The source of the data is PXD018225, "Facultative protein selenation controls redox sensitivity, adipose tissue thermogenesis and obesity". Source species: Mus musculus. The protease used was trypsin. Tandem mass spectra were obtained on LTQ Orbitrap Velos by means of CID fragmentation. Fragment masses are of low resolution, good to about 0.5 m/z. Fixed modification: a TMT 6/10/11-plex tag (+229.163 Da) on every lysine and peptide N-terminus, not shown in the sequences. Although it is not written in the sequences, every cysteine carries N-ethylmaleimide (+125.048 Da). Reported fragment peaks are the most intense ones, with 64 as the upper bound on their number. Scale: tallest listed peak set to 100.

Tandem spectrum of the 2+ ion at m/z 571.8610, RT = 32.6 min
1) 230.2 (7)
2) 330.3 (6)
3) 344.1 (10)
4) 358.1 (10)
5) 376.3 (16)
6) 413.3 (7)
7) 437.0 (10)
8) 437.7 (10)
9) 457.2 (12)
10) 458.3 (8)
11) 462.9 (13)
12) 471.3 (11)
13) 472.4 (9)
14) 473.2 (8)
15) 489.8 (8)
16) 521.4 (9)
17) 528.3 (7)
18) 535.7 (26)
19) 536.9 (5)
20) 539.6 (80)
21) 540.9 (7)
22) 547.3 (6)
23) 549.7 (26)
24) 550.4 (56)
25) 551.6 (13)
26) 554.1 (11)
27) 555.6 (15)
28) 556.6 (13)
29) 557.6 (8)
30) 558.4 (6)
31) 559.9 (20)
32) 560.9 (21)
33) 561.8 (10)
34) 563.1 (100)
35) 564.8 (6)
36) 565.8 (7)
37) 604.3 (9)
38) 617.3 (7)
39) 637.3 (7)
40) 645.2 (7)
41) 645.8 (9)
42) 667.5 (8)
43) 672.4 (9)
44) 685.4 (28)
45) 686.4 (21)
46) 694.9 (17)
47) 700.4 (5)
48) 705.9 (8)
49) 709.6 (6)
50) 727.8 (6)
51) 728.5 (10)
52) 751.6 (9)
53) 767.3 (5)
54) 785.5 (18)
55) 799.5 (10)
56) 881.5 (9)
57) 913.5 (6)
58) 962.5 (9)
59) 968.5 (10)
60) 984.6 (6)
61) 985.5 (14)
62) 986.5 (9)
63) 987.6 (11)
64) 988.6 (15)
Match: QLTLPVSR (strong)
Chemical formula: C48[13C]4H92N13[15N]O14
Mass error: +4.6 ppm
Bond coverage: 5 of 7
From protein: Man(5)GlcNAc(2)-PP-dolichol translocation protein RFT1 (Rft1, Q8C3B8)
Residues: 213-220
Observed mass: 1141.707 Da
Labelled peaks: 672.4 y6 | 785.5 y7 | 358.1 b1 | 471.3 b2 | 685.4 b4 | 881.5 b6 | 968.5 b7 | 344.1 y3-17 | 767.3 y7-18 | 667.5 b4-18 | 330.3 a1 | 563.1 precursor-18(2+)